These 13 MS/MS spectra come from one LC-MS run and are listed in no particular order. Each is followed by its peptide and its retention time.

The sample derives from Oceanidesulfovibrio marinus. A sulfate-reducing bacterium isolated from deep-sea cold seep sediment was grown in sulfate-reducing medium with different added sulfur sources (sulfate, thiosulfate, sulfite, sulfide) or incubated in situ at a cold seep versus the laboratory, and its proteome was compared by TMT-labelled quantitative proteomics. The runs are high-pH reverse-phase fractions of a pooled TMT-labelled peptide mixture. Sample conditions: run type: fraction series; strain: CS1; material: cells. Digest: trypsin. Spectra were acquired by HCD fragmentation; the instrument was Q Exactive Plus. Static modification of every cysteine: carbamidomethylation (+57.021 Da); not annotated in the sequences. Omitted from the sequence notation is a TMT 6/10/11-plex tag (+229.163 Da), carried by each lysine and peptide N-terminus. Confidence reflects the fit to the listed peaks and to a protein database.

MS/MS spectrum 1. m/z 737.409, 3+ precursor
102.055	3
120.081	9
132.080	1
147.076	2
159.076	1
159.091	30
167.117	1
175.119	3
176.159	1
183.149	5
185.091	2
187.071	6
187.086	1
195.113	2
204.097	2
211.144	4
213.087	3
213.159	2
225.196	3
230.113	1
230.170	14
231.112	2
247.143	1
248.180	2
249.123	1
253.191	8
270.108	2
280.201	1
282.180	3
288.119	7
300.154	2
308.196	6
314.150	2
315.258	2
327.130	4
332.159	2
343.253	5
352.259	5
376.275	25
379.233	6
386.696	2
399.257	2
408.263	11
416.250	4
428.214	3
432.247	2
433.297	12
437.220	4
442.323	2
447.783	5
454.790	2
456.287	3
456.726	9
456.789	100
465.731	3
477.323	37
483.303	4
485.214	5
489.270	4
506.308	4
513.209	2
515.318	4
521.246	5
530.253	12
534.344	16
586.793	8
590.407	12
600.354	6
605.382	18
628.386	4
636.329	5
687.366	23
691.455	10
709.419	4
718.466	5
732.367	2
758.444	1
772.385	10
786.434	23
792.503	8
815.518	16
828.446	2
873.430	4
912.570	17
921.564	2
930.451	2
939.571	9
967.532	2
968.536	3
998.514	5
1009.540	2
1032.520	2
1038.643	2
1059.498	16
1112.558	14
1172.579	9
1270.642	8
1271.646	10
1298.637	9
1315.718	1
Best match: AMGPGETGELVFTTLTK - high
Peak labels:
477.32	y_2
376.28	y_1
1059.50	b_9
230.17	cleaved tag
590.41	y_3
1271.65	b_11
772.39	b_6
691.46	y_4
120.08	imm F
939.57	y_6
1172.58	b_10
792.50	y_5
288.12	internal GET
873.43	b_7
489.27	b_3
102.06	imm E
432.25	b_2
270.11	internal GET-H2O
930.45	b_8
921.56	y_6-H2O
300.15	internal GEL
1038.64	y_7
Apparently also in the isolation window: WVGDVPDGGWPPLATGK [z=3] - y_2 433.30, b_2 515.32, y_3 534.34, y_4 605.38, b_4 687.37, y_5 718.47, b_5 786.43, y_6 815.52, y_7 912.57, b_7 998.51, b_9 1112.56, b_10 1298.64
RT: 52.9 min

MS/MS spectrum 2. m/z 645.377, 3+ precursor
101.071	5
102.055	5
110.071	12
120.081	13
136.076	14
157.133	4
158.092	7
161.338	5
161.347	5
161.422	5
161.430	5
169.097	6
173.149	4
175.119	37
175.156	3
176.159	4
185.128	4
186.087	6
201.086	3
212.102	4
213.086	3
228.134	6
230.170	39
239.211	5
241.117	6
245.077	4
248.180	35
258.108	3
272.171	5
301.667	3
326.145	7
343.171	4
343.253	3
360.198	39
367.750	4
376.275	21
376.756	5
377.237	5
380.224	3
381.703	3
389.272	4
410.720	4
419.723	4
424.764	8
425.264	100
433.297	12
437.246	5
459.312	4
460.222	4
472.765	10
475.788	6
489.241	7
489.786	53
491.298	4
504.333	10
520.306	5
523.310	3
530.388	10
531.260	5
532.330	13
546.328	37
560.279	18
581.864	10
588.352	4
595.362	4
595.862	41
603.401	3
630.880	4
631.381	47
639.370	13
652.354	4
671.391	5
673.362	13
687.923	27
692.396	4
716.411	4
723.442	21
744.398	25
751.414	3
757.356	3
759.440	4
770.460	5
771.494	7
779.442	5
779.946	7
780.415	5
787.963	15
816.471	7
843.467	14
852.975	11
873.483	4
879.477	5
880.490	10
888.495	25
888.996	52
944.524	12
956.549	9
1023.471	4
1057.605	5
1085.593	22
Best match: FKDELVALAEGQR - high
Peak labels:
425.26	b_3(2+)
489.79	b_4(2+)
631.38	b_7(2+)
595.86	b_6(2+)
360.20	y_3
230.17	cleaved tag
175.12	y_1
546.33	b_5(2+)
687.92	b_8(2+)
744.40	y_7
1085.59	y_10
723.44	b_9(2+)
560.28	y_5
787.96	b_10(2+)
843.47	y_8
120.08	imm F
673.36	y_6
639.37	p-H2O(3+)
956.55	y_9
816.47	b_11(2+)
158.09	y_1-NH3
489.24	y_4
779.95	y_12(2+) 13C
186.09	internal GQ
779.44	y_12(2+)
102.06	imm E
101.07	imm Q
377.24	b_1
367.75	b_2(2+)
343.17	y_3-NH3
185.13	internal AL
157.13	internal AL-CO
245.08	internal DE
258.11	internal AEG
201.09	internal AE
Apparently also in the isolation window: LSSELNAIVQEM(ox)K [z=3] - y_1 376.28, y_2 523.31, y_3 652.35, b_5 759.44, y_4 780.42, b_6 873.48, y_5 879.48, b_7 944.52, b_8 1057.61
RT: 46.1 min

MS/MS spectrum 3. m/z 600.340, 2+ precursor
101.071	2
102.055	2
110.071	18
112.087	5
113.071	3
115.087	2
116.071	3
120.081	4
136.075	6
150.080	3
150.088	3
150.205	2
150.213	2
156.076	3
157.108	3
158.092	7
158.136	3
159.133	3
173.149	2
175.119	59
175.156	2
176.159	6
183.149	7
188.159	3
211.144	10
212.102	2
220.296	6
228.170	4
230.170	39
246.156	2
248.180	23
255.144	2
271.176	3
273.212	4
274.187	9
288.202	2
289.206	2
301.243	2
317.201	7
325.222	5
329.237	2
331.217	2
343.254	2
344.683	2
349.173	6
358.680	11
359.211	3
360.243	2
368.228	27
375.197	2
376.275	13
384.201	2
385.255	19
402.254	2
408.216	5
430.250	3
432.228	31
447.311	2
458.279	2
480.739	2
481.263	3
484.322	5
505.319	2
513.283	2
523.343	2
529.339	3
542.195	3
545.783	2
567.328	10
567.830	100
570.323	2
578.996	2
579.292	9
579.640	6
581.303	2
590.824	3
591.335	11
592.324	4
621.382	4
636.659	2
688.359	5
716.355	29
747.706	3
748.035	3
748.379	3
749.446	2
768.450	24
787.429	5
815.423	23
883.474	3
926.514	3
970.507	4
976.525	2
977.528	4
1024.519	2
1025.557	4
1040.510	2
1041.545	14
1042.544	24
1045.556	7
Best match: SDFHVPLR - high
Peak labels:
175.12	y_1
230.17	cleaved tag
432.23	b_2
716.36	b_4
368.23	y_3-NH3
768.45	y_6
815.42	b_5
385.26	y_3
110.07	imm H
591.34	p-H2O(2+)
358.68	b_4(2+)
211.14	internal PL
579.29	b_3
158.09	y_1-NH3
317.20	b_1
183.15	internal PL-CO
408.22	b_5(2+)
112.09	imm R-NH3
484.32	y_4
787.43	a_5
688.36	a_4
120.08	imm F
621.38	y_5
1025.56	b_7
271.18	y_2-NH3
157.11	y_1-H2O
883.47	y_7
289.21	a_1
288.20	y_2
384.20	internal FHV
513.28	b_7(2+)
RT: 26.7 min

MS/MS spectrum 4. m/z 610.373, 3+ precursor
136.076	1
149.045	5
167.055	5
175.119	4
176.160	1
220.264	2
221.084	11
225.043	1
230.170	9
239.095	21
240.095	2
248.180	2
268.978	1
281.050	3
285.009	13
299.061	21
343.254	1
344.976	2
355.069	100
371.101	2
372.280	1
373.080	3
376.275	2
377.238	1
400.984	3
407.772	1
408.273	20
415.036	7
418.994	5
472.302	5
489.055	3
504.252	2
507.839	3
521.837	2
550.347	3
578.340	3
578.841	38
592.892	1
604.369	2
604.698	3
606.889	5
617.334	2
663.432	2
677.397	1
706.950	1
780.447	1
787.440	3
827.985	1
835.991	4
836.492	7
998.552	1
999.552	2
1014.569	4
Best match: LKDQVGLLSGGQR - high
Peak labels:
408.27	b_3(2+)
230.17	cleaved tag
606.89	b_7(2+)
472.30	b_4(2+)
1014.57	y_10
175.12	y_1
550.35	b_6(2+)
787.44	y_8
604.70	p-NH3(3+)
521.84	b_5(2+)
504.25	y_5
663.43	b_8(2+)
604.37	p-H2O(3+)
617.33	y_6
343.25	b_1
706.95	b_9(2+)
RT: 31.7 min

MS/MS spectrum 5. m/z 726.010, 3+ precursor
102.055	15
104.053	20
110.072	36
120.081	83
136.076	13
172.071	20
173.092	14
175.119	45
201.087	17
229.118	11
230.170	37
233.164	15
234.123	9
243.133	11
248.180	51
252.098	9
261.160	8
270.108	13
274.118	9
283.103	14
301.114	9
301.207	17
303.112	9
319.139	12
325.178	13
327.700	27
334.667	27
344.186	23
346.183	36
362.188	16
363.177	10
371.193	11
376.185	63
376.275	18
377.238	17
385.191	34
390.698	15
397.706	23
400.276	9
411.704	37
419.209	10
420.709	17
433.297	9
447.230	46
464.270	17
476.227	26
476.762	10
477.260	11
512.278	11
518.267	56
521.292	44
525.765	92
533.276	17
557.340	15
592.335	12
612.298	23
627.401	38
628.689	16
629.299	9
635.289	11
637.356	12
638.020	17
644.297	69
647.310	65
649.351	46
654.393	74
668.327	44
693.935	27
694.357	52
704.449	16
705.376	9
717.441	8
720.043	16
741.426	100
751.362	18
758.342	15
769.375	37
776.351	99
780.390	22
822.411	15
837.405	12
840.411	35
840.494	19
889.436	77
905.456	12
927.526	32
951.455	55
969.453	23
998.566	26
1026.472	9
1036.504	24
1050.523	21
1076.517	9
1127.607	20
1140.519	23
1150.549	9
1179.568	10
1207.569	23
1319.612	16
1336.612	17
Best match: AYGM(ox)TAEGNFLEEATGNR - high
Peak labels:
776.35	y_7
120.08	imm F
889.44	y_8
647.31	y_6
518.27	y_5
447.23	y_4
175.12	y_1
668.33	b_4
521.29	b_3
230.17	cleaved tag
769.38	b_5
346.18	y_3
840.41	b_6
1036.50	y_9
1140.52	b_9
969.45	b_7
1207.57	y_11
104.05	imm M
751.36	b_5-H2O
301.21	b_1
1336.61	y_12
464.27	b_2
758.34	y_7-H2O
102.06	imm E
283.10	internal EGN-H2O
136.08	imm Y
319.14	internal GNF
905.46	b_7-CH4SO
1026.47	b_8
1150.55	y_10
301.11	internal EGN
705.38	b_5-CH4SO
629.30	y_6-H2O
1076.52	b_9-CH4SO
RT: 35.7 min

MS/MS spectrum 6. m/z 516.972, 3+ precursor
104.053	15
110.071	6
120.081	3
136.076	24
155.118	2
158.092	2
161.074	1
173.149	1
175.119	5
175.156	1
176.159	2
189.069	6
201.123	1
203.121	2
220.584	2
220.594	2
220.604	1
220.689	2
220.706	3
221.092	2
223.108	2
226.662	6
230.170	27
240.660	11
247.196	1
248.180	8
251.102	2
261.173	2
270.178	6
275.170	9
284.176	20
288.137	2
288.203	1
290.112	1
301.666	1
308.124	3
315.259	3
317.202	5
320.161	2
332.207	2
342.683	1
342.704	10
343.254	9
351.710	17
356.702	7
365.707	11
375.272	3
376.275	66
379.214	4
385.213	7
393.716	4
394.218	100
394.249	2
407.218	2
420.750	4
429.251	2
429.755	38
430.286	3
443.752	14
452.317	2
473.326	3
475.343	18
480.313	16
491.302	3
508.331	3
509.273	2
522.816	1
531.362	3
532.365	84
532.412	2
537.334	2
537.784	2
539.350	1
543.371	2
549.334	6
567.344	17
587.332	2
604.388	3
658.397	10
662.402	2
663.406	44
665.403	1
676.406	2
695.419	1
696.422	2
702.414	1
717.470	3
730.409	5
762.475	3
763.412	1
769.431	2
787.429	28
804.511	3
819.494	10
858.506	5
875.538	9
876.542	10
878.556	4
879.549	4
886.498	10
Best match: LHSYGVMGVK - high
Peak labels:
394.22	b_5(2+)
532.37	y_3
376.28	y_1
663.41	y_4
787.43	b_5
230.17	cleaved tag
136.08	imm Y
284.18	b_3(2+)
475.34	y_2
567.34	b_3
480.31	b_2
104.05	imm M
443.75	b_6(2+)
240.66	b_2(2+)
365.71	b_4(2+)
886.50	b_6
819.49	y_6
343.25	b_1
275.17	b_3-H2O(2+)
356.70	b_4-H2O(2+)
385.21	b_5-H2O(2+)
549.33	b_3-H2O
189.07	internal MG
110.07	imm H
858.51	a_6
730.41	b_4
762.48	y_5
315.26	a_1
308.12	internal SYG
537.78	b_8(2+)
223.11	internal SY-CO
251.10	internal SY
221.09	internal YG
452.32	a_2
332.21	y_4(2+)
320.16	internal YGV
288.14	internal GVM
509.27	b_7(2+)
290.11	internal SYG-H2O
161.07	internal MG-CO
539.35	a_3
702.41	a_4
RT: 29.2 min

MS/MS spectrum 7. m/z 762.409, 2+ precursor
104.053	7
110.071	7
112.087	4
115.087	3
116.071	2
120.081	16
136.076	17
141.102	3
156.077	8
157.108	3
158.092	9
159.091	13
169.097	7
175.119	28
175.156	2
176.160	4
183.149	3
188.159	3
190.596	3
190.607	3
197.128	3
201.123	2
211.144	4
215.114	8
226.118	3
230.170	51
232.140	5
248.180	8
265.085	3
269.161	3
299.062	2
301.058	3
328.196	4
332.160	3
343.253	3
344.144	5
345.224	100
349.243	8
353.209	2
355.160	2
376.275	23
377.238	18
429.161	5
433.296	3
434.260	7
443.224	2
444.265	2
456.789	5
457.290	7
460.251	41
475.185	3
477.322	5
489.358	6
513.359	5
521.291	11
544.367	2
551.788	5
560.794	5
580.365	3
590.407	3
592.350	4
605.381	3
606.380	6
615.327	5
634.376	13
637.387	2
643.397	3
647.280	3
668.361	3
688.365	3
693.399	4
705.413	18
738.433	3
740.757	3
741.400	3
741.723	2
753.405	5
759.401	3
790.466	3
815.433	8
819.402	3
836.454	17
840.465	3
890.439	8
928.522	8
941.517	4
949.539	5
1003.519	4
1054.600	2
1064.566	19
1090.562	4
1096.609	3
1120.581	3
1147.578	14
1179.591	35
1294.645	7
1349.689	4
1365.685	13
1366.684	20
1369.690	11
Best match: FGSIAMLDDLGR - high
Peak labels:
345.22	y_3
230.17	cleaved tag
460.25	y_4
1179.59	b_9
175.12	y_1
1064.57	b_8
705.41	b_5
377.24	b_1
836.45	b_6
120.08	imm F
1147.58	y_11
634.38	b_4
521.29	b_3
158.09	y_1-NH3
349.24	a_1
215.11	y_2-NH3
890.44	y_8
104.05	imm M
434.26	b_2
606.38	a_4
232.14	y_2
344.14	internal LDD
949.54	b_7
753.41	p-H2O(2+)
112.09	imm R-NH3
1090.56	y_10
328.20	y_3-NH3
1349.69	b_11
1003.52	y_9
819.40	y_7
157.11	y_1-H2O
688.37	y_6
475.19	internal MLDD
201.12	internal SI
443.22	y_4-NH3
RT: 52.0 min

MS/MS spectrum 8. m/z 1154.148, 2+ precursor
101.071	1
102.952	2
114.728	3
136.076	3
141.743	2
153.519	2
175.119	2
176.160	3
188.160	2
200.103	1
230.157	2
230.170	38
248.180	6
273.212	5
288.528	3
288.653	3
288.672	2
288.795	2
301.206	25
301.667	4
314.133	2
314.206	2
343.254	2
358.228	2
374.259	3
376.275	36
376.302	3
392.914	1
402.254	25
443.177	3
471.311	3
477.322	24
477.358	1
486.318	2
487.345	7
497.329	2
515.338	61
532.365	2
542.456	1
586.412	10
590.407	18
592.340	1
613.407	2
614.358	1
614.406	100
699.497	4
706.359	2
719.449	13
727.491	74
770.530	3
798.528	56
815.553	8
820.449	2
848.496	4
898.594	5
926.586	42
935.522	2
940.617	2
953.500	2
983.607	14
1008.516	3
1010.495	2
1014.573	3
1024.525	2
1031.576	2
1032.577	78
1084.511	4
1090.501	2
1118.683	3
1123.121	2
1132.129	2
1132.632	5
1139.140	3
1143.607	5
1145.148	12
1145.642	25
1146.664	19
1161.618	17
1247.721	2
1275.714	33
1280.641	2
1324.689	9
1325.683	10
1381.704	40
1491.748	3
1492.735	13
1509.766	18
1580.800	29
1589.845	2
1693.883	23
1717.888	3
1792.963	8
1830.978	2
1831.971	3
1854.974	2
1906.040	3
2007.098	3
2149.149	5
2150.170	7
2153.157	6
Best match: ATLVLAQGYEPSEELTK - high
Peak labels:
614.41	b_4
1032.58	y_7
727.49	b_5
515.34	b_3
798.53	b_6
926.59	b_7
1381.70	y_10
230.17	cleaved tag
376.28	y_1
1275.71	b_10
1580.80	y_12
301.21	b_1
1145.64	p-NH3(2+)
402.25	b_2
477.32	y_2
1693.88	y_13
1146.66	b_9
590.41	y_3
1509.77	y_11
1161.62	y_8
983.61	b_8
1492.74	y_11-NH3
719.45	y_4
1145.15	p-H2O(2+)
586.41	a_4
1325.68	y_9 13C
1324.69	y_9
1792.96	y_14
487.35	a_3
1143.61	y_8-H2O
898.59	a_7
273.21	a_1
848.50	y_5
699.50	a_5
2007.10	y_16
1491.75	y_11-H2O
770.53	a_6
374.26	a_2
1717.89	b_14
1118.68	a_9
1831.97	b_15 13C
136.08	imm Y
1014.57	y_7-H2O
443.18	internal EPSE
1906.04	y_15
935.52	y_6
497.33	b_3-H2O
1247.72	a_10
314.21	internal TLV
1830.98	b_15
314.13	internal EPS
101.07	imm Q
200.10	internal AQ
RT: 45.5 min

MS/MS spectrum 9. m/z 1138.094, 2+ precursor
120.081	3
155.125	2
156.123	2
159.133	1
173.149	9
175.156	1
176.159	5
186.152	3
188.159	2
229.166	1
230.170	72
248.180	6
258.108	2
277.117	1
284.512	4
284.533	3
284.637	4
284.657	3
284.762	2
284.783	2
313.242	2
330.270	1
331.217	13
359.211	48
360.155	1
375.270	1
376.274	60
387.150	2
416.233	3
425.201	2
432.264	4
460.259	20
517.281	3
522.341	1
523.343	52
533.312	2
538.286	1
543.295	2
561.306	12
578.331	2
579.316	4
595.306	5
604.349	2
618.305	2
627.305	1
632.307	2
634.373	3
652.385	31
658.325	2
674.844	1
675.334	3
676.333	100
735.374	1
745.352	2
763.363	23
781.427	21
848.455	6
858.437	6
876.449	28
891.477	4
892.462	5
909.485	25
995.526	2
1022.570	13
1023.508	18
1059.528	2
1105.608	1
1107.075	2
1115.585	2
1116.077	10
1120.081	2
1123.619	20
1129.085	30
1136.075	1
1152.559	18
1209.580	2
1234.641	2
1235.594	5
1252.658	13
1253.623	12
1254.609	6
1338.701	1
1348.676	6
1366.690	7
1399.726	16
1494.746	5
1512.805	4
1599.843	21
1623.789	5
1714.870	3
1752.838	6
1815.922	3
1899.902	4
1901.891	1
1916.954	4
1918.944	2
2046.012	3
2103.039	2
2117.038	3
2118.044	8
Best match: ETTDSLFETIQEEFK - high
Peak labels:
676.33	b_4
230.17	cleaved tag
376.27	y_1
523.34	y_2
359.21	b_1
652.39	y_3
1129.09	p-H2O(2+)
876.45	b_6
909.49	y_5
763.36	b_5
781.43	y_4
1599.84	y_11
460.26	b_2
1123.62	y_7
1152.56	b_8
1023.51	b_7
1399.73	y_9
1022.57	y_6
1252.66	y_8
331.22	a_1
561.31	b_3
1366.69	b_10
848.46	a_6
1348.68	b_10-H2O
1752.84	b_13
858.44	b_6-H2O
1623.79	b_12
1494.75	b_11
892.46	y_5-NH3
1235.59	b_9-H2O
1916.95	y_14
432.26	a_2
1512.81	y_10
891.48	y_5-H2O
1899.90	b_14
1815.92	y_13
634.37	y_3-H2O
1714.87	y_12
120.08	imm F
533.31	a_3
387.15	internal QEE
745.35	b_5-H2O
995.53	a_7
258.11	internal QE
1234.64	y_8-H2O
658.33	b_4-H2O
543.30	b_3-H2O
735.37	a_5
1105.61	y_7-H2O
277.12	internal FE
1338.70	a_10
RT: 56.8 min

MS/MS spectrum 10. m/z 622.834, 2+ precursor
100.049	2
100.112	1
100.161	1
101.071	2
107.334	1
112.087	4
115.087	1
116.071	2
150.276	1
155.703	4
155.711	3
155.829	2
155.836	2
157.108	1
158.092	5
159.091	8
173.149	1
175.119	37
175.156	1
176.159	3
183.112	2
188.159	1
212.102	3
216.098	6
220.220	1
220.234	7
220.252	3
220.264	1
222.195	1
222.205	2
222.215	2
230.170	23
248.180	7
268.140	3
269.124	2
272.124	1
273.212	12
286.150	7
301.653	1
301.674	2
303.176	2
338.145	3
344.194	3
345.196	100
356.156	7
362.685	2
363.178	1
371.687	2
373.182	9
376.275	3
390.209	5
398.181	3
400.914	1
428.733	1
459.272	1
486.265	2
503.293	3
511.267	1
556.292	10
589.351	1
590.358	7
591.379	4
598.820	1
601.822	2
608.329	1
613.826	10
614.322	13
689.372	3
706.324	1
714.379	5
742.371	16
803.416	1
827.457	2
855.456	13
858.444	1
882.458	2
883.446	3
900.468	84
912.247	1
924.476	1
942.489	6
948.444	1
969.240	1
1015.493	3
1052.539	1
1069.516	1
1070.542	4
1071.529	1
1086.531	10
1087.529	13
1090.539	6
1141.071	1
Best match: DPNWLSQR - high
Peak labels:
345.20	b_1
900.47	y_7
175.12	y_1
230.17	cleaved tag
742.37	b_4
614.32	p-NH3(2+)
855.46	b_5
556.29	b_3
613.83	p-H2O(2+)
373.18	y_3-NH3
159.09	imm W
286.15	y_2-NH3
942.49	b_6
216.10	internal SQ
714.38	a_4
158.09	y_1-NH3
390.21	y_3
1070.54	b_7
112.09	imm R-NH3
689.37	y_5
212.10	internal PN
398.18	internal PNW
883.45	y_7-NH3
503.29	y_4
303.18	y_2
101.07	imm Q
827.46	a_5
486.27	y_4-NH3
882.46	y_7-H2O
1052.54	b_7-H2O
157.11	y_1-H2O
803.42	y_6
924.48	b_6-H2O
511.27	internal PNWL
RT: 27.6 min

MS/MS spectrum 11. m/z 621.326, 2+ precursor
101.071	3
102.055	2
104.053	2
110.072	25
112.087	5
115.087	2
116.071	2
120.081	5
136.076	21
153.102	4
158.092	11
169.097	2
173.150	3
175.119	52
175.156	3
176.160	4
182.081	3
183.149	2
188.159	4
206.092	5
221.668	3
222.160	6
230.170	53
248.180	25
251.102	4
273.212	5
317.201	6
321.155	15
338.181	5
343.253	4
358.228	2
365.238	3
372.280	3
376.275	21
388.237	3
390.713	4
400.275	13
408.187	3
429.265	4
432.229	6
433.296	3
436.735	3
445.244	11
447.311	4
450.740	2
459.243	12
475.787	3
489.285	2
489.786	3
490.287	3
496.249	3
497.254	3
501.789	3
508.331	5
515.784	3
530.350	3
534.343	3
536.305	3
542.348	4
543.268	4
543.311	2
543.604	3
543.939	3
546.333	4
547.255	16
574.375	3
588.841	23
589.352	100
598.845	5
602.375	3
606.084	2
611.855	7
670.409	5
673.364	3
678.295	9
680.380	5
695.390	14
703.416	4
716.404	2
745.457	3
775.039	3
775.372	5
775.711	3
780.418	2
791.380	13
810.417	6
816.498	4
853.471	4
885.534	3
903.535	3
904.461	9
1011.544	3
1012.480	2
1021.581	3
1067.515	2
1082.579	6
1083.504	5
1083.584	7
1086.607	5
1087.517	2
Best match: SDDMIIYR - high
Peak labels:
230.17	cleaved tag
175.12	y_1
136.08	imm Y
547.26	b_3
321.16	y_2-NH3
695.39	y_5
791.38	b_5
158.09	y_1-NH3
678.30	b_4
904.46	b_6
317.20	b_1
432.23	b_2
810.42	y_6
112.09	imm R-NH3
338.18	y_2
104.05	imm M
RT: 28.7 min

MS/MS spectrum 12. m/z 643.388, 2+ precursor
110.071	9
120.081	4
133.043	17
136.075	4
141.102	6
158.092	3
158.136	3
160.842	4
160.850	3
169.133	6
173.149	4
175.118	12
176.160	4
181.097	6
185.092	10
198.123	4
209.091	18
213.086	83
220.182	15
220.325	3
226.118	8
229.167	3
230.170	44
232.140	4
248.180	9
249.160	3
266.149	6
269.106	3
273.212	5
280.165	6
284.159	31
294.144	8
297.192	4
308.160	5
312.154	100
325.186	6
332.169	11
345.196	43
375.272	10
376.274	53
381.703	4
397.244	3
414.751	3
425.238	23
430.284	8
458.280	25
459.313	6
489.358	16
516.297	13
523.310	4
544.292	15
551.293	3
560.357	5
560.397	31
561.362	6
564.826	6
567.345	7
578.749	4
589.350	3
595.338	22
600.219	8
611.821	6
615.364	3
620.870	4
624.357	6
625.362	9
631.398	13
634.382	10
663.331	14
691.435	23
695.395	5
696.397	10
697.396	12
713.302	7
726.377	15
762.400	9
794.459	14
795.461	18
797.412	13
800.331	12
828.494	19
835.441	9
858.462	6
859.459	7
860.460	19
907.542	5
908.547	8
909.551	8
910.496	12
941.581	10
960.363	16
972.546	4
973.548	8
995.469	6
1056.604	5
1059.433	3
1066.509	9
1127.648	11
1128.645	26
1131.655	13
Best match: DLHMAIK - high
Peak labels:
376.27	y_1
230.17	cleaved tag
345.20	b_1
560.40	y_3
458.28	b_2
691.44	y_4
595.34	b_3
828.49	y_5
489.36	y_2
726.38	b_4
797.41	b_5
910.50	b_6
634.38	p-H2O(2+)
941.58	y_6
110.07	imm H
430.28	a_2
567.35	a_3
414.75	y_5(2+)
RT: 28.8 min

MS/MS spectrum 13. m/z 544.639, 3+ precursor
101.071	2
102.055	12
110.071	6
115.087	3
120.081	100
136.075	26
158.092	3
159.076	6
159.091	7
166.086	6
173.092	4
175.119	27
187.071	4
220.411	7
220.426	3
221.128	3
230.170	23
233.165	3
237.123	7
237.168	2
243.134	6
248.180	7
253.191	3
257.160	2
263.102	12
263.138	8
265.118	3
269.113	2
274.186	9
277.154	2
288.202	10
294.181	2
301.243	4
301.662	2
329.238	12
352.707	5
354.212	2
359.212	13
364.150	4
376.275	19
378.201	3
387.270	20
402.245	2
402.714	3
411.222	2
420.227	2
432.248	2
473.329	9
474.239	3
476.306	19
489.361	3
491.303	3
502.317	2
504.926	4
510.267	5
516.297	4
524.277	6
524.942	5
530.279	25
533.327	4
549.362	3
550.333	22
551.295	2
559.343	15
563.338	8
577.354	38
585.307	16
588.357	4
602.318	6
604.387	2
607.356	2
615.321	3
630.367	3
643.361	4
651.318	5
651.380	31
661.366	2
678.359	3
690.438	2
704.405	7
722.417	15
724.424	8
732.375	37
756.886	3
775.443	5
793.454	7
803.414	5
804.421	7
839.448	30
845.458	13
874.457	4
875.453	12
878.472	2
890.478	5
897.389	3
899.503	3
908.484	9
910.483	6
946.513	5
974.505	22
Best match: VFTFDAATYLVR - high
Peak labels:
120.08	imm F
577.35	b_3
651.38	y_5
839.45	b_5
175.12	y_1
136.08	imm Y
230.17	cleaved tag
550.33	y_4
387.27	y_3
476.31	b_2
722.42	y_6
559.34	b_3-H2O
329.24	b_1
263.10	internal FD
274.19	y_2
908.48	y_8
724.42	b_4
704.41	y_6-H2O
793.45	y_7
237.12	internal TY-CO
910.48	b_6
159.08	internal DA-CO
775.44	y_7-H2O
890.48	y_8-H2O
352.71	y_6-H2O(2+)
173.09	internal AT
301.24	a_1
187.07	internal DA
364.15	internal TFD
265.12	internal TY
158.09	y_1-NH3
549.36	a_3
378.20	internal TYL
257.16	y_2-NH3
277.15	internal YL
Apparently also in the isolation window: NADLITVFEAVGR [z=3] - y_4 402.25, b_3 530.28, b_4 643.36, y_6 678.36, y_8 878.47
RT: 54.8 min